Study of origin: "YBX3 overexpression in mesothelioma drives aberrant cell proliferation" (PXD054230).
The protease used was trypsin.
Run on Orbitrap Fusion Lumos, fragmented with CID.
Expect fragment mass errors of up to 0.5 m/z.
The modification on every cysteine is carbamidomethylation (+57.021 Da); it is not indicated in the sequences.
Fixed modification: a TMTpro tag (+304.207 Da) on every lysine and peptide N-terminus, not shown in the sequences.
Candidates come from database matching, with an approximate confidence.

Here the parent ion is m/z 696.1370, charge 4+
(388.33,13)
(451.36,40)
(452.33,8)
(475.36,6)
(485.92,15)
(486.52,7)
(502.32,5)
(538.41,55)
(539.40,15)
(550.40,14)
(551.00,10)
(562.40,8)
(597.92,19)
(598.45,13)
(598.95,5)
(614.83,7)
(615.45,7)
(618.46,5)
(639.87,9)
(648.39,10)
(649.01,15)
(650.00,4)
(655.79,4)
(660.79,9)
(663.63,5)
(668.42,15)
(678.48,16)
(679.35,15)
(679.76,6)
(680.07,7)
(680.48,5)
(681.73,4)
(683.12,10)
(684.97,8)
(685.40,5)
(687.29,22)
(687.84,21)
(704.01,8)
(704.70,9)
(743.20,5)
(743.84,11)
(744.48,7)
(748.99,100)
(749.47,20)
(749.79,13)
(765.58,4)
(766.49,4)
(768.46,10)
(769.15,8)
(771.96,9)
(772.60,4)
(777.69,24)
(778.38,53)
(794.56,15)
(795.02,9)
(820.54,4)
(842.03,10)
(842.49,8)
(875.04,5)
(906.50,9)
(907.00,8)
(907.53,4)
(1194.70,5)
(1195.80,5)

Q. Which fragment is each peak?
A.
451.36 → y1
538.41 → y2
485.92 → y3++
550.40 → y4++
614.83 → y5++
794.56 → y8++
618.46 → b3
765.58 → b4
1194.70 → b8
597.92 → b8++
648.39 → b9++
777.69 → b11++
906.50 → b13++
704.01 → b10-H2O++
768.46 → b11-H2O++
842.03 → b12++ or y9-H2O++
452.33 → y1 M+1
539.40 → y2 M+1

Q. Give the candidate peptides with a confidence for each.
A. IAEFTTNLTEEEEKSK
Confidence: 99%

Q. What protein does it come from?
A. Myosin-9 (MYH9, P35579), residues 1001 to 1016.

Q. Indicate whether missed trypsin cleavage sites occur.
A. 1 missed: after K14.